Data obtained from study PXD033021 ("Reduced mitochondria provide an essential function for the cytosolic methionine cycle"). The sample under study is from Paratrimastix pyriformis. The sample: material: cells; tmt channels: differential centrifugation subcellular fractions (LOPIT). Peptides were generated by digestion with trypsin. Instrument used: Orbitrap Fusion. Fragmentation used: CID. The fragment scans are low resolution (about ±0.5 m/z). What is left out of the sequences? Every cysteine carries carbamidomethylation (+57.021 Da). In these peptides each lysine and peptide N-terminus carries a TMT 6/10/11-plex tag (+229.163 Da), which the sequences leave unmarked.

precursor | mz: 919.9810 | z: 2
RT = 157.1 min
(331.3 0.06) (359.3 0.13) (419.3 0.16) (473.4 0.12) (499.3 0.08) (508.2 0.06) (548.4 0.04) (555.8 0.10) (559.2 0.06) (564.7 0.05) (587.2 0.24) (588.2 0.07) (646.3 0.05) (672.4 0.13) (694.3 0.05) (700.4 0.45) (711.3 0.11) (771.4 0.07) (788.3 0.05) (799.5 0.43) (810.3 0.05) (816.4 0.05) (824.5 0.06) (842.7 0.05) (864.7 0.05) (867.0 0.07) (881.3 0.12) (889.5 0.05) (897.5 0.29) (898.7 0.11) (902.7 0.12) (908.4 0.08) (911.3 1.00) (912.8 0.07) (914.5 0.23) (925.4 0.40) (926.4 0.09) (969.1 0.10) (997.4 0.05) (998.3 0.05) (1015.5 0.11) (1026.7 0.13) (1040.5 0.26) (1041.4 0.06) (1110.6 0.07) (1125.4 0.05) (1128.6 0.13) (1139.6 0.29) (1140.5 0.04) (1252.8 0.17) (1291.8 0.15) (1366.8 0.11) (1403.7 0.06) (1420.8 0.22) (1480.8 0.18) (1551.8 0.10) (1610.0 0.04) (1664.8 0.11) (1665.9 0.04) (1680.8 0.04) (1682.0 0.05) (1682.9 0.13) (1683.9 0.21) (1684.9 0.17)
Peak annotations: 331.3 a1, 359.3 b1, 419.3 y3, 473.4 b2, 548.4 y4, 559.2 a3, 587.2 b3, 588.2 b3 M+1, 672.4 a4, 694.3 y5-NH3, 700.4 b4, 711.3 y5, 771.4 a5, 799.5 b5, 824.5 y6, 897.5 b6-NH3, 898.7 b6-NH3 M+1, 911.3 prec-H2O²⁺, 914.5 b6, 925.4 y7, 926.4 y7 M+1, 997.4 b7-H2O, 1015.5 b7, 1040.5 y8, 1041.4 y8 M+1, 1110.6 b8-H2O, 1128.6 b8, 1139.6 y9, 1140.5 y9 M+1, 1252.8 y10, 1291.8 b9, 1366.8 y11, 1403.7 b10-NH3, 1420.8 b10, 1480.8 y12, 1551.8 b11, 1664.8 b12, 1665.9 b12 M+1
Likeliest peptide: ENNLVDTLYEMIR
Certainty: very strong
Modified residues: only the fixed ones
Formula: C77[13C]4H132N19[15N]O26S
Precursor error: +1.5 ppm
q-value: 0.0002
Protein's organism: Paratrimastix pyriformis
Stretches of unproven order: none